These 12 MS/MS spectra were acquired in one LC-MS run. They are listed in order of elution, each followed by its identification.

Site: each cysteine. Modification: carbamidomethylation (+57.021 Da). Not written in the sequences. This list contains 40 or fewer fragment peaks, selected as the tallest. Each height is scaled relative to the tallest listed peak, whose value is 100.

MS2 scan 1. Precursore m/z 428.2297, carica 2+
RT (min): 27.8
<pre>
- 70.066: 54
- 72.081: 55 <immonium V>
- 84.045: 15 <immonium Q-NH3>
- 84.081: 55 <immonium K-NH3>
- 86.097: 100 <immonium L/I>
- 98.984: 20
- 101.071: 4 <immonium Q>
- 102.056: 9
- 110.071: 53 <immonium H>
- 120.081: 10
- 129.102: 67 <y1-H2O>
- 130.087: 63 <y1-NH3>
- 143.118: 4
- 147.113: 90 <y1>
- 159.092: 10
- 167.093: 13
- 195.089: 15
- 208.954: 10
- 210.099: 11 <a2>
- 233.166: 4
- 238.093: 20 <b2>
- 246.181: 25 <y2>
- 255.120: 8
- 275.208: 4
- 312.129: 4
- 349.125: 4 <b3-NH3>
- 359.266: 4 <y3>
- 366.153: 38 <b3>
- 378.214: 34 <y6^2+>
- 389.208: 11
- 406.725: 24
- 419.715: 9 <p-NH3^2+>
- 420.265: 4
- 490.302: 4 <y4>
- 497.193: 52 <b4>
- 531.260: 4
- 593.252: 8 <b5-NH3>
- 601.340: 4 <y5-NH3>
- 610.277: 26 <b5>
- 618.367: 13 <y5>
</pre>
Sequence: (+43.01)-GHQMLVK
Assignment confidence: 99%
Backbone bonds with an ion: 6 of 6; From protein: Calcium homeostasis endoplasmic reticulum protein (CHERP, Q8IWX8); Order not fixed by the main ion series: none

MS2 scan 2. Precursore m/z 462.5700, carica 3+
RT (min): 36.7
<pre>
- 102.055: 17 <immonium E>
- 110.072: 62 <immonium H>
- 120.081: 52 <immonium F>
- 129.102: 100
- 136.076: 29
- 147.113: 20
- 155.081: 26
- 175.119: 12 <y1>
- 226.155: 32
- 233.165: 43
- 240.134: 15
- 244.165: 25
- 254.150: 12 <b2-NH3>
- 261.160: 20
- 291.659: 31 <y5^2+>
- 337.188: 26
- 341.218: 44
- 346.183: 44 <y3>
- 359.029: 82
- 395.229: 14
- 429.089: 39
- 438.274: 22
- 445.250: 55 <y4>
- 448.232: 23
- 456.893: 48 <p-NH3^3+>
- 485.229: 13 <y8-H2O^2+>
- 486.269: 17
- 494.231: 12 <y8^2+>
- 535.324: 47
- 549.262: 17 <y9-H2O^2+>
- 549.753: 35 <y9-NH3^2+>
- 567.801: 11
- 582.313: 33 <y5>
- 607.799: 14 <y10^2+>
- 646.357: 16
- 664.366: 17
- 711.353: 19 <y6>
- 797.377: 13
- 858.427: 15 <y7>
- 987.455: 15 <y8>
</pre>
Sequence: (+43.01)-KVQEFEHVNGR
Assignment confidence: 99%
Backbone bonds with an ion: 8 of 10; From protein: Chromodomain-helicase-DNA-binding protein 4 (CHD4, Q14839); Order not fixed by the main ion series: V2-Q3, N9-G10

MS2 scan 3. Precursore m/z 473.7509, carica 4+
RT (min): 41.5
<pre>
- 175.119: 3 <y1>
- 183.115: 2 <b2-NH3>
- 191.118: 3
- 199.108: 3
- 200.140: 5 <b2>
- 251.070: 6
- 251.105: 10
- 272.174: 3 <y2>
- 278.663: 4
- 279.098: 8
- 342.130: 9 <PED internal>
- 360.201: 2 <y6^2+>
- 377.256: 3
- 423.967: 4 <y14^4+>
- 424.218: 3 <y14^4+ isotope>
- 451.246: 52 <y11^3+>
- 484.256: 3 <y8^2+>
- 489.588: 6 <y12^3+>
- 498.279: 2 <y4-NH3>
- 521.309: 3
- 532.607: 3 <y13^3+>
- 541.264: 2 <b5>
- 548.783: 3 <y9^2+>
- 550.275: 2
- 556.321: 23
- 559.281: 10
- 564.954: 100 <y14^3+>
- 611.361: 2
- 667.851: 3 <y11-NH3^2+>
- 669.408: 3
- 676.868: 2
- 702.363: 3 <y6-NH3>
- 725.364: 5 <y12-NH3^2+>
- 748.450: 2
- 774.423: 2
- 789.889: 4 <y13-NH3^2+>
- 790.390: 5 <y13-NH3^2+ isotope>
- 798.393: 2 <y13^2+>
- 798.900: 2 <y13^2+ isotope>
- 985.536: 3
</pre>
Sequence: AKPEDVRETFGFSRPR
Assignment confidence: 99%
Backbone bonds with an ion: 9 of 15; From protein: Zinc finger protein 518A (ZNF518A, Q6AHZ1); Order not fixed by the main ion series: A1-K2, V6-R7, T9-F10, G11-R14

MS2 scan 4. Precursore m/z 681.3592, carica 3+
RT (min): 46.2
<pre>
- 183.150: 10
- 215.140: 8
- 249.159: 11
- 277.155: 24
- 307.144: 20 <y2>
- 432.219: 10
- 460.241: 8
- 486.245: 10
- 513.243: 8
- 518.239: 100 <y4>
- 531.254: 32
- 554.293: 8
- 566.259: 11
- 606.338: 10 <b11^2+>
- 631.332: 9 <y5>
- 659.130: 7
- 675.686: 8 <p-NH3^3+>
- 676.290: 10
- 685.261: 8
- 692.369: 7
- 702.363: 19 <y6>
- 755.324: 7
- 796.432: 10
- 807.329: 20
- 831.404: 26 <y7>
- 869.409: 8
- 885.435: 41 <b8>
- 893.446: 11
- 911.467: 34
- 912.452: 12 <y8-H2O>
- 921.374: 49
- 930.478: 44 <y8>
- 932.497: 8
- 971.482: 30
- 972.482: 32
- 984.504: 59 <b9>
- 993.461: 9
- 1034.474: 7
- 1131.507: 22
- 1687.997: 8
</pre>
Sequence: KGEQELAEVKVEAIPNCK
Assignment confidence: 90%
Backbone bonds with an ion: 8 of 17; From protein: Neutral amino acid transporter A (SLC1A4, P43007); Order not fixed by the main ion series: K1-E8, P15-N16, C17-K18

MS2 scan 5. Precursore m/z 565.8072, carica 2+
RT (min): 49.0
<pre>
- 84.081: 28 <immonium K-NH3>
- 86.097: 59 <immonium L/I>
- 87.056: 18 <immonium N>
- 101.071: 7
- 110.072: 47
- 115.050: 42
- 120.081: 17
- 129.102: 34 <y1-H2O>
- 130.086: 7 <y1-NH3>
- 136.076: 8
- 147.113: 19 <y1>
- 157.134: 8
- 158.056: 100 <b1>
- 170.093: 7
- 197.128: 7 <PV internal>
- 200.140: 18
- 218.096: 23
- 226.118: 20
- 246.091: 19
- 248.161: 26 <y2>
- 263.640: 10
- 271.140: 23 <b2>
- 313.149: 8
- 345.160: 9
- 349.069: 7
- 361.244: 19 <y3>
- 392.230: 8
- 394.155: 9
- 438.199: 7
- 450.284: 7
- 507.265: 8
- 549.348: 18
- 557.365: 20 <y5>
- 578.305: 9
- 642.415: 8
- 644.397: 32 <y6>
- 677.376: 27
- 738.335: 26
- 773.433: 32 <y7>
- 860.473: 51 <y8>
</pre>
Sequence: (+43.01)-NLSESPVITK
Assignment confidence: 99%
Backbone bonds with an ion: 8 of 9; From protein: Nucleosome-remodeling factor subunit BPTF (BPTF, Q12830); Order not fixed by the main ion series: P6-V7

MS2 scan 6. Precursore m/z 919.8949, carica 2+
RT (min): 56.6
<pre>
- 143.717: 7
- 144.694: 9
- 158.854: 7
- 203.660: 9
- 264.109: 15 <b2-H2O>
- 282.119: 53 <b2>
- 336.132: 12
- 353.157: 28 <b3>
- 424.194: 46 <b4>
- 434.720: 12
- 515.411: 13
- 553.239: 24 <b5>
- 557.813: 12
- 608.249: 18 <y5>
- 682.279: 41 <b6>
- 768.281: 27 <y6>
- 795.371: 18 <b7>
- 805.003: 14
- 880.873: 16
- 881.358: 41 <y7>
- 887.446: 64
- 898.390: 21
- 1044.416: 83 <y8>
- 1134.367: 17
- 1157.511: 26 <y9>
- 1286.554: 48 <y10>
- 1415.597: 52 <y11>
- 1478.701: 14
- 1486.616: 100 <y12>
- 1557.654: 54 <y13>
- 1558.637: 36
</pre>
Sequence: (+43.01)-THAAEELYLCSECGR
Assignment confidence: 99%
Backbone bonds with an ion: 9 of 14; From protein: Zinc finger protein 202 (ZNF202, O95125); Order not fixed by the main ion series: T1-H2, S11-R15

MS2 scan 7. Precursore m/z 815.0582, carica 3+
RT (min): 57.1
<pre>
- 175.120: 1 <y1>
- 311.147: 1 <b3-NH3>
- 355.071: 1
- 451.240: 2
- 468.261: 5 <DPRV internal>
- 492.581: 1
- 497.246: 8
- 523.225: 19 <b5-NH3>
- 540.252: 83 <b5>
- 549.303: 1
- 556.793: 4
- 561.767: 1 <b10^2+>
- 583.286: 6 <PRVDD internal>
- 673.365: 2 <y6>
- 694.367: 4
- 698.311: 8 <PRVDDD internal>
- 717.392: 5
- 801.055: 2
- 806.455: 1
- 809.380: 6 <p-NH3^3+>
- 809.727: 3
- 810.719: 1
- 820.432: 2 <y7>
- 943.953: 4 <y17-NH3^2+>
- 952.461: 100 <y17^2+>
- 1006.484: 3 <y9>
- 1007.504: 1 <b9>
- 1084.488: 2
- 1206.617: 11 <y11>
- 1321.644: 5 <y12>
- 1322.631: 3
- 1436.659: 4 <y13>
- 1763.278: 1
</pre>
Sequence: (+43.01)-RGAPDPRVDDDSLGEFPVTNSR
Assignment confidence: 90%
Backbone bonds with an ion: 8 of 21; From protein: Zinc finger protein ubi-d4 (DPF2, Q92785); Order not fixed by the main ion series: R1-D5, P6-D9, S12-L13, G14-E15, P17-S21

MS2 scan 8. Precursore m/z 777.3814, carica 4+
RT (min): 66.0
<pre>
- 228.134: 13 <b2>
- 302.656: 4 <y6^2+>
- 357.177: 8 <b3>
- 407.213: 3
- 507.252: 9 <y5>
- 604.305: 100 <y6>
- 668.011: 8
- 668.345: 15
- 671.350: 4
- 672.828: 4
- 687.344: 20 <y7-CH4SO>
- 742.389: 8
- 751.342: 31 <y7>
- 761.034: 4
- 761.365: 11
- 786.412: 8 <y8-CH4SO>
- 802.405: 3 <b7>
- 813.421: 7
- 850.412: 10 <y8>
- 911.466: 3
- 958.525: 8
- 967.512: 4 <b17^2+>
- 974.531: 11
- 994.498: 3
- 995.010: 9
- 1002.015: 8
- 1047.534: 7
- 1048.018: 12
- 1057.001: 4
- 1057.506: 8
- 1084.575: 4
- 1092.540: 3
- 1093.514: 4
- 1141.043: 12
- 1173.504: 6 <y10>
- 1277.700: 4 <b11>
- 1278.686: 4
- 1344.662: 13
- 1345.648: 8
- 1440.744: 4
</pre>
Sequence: NLEFGLQPHKIPDTETLCYVM(+15.99)PSSSAR
Assignment confidence: 90%
Backbone bonds with an ion: 9 of 26; From protein: G/T mismatch-specific thymine DNA glycosylase (TDG, Q13569); Order not fixed by the main ion series: N1-L2, F4-Q7, P8-I11, P12-L17, C18-Y19, S23-R27

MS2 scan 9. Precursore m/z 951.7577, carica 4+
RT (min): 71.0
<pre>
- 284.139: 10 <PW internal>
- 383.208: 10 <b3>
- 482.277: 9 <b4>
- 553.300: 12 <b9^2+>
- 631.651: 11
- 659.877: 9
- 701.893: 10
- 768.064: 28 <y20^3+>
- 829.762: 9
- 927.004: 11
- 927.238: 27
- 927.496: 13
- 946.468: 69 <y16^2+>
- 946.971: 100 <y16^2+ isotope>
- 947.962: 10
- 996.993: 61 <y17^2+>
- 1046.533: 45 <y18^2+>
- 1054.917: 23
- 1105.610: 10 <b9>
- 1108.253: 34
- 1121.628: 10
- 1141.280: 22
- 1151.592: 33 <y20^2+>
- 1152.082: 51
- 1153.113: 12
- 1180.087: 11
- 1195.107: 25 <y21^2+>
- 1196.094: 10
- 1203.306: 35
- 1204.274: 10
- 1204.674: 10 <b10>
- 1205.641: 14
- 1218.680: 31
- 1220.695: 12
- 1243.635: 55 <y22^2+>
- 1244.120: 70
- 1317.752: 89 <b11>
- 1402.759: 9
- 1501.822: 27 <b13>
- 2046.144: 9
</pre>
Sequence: VPWVCPRPLVLPSPLVTPGSNSQERYIQAEREK isolated at M+1
Assignment confidence: 90%
Backbone bonds with an ion: 10 of 32; From protein: Serine/threonine-protein phosphatase 1 regulatory subunit 10 (PPP1R10, Q96QC0); Order not fixed by the main ion series: V1-W3, C5-L9, P14-L15, P18-K33

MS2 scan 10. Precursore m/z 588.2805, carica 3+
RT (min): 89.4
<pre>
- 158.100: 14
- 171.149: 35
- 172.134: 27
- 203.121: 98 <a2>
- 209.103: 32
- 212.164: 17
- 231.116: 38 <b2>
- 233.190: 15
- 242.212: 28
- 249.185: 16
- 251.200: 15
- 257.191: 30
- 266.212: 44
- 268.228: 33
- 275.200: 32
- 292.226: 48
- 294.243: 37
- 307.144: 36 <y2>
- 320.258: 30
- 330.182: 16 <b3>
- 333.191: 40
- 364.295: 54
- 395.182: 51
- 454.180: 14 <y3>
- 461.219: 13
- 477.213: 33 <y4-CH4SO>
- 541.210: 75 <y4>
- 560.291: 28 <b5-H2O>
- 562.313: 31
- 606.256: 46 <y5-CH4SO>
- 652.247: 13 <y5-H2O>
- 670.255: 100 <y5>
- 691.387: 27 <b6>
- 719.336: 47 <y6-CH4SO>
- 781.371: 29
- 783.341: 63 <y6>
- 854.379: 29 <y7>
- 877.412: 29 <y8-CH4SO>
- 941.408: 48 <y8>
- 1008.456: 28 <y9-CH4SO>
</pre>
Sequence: MVVTFLMSALESM(+15.99)CK
Assignment confidence: 99%
Backbone bonds with an ion: 10 of 14; From protein: General transcription factor II-I (GTF2I, P78347); Order not fixed by the main ion series: M1-V2, T4-L6, C14-K15

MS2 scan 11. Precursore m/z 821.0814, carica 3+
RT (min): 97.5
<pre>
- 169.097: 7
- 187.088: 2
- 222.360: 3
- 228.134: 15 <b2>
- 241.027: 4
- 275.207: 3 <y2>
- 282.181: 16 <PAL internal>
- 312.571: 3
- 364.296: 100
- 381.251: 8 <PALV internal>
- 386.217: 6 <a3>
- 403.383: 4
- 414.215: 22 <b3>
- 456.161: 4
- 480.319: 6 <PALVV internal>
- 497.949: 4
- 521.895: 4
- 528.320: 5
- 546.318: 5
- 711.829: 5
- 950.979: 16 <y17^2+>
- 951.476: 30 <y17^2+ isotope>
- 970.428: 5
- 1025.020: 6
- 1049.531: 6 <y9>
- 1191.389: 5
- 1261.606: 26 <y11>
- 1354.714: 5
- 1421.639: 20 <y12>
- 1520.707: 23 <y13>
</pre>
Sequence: (+43.01)-ALWFPALVVCPDCSDEIAVKK
Assignment confidence: 90%
Backbone bonds with an ion: 8 of 20; From protein: AT-rich interactive domain-containing protein 4B (ARID4B, Q4LE39); Order not fixed by the main ion series: A1-L2, P5-V8, P11-D12, C13-V19

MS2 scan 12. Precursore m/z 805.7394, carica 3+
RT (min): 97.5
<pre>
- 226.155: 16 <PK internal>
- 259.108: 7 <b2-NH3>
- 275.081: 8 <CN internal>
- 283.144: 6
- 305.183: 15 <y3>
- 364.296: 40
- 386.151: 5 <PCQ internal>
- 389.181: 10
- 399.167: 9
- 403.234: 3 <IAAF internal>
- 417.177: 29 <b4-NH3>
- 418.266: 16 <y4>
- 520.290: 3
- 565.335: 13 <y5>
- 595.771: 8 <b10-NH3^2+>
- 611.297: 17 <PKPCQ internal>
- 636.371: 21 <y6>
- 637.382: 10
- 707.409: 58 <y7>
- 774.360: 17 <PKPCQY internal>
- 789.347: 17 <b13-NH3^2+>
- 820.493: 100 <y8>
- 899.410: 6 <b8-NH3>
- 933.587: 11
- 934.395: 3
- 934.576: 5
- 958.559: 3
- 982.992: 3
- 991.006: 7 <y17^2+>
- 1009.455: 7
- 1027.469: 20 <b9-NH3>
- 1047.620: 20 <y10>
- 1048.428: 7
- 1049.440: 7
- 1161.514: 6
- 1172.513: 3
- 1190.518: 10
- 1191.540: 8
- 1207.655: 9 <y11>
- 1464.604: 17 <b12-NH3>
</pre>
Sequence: QFGTPKPCQYCNIIAAFIGTK isolated at M+1
Assignment confidence: 85%
Other possibilities: anything else, probability 15%
Backbone bonds with an ion: 9 of 20; From protein: Protein FAM76B (FAM76B, Q5HYJ3); Order not fixed by the main ion series: Q1-T4, P5-Y10, N12-I13, G19-K21

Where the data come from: Species sampled: Homo sapiens. Sample details: strain: U2OS; treatment: hydroxyurea; time: 2 h; extract: His10-SUMO-2 conjugate purification (denaturing). Protease used: trypsin. The method of fragmentation was HCD.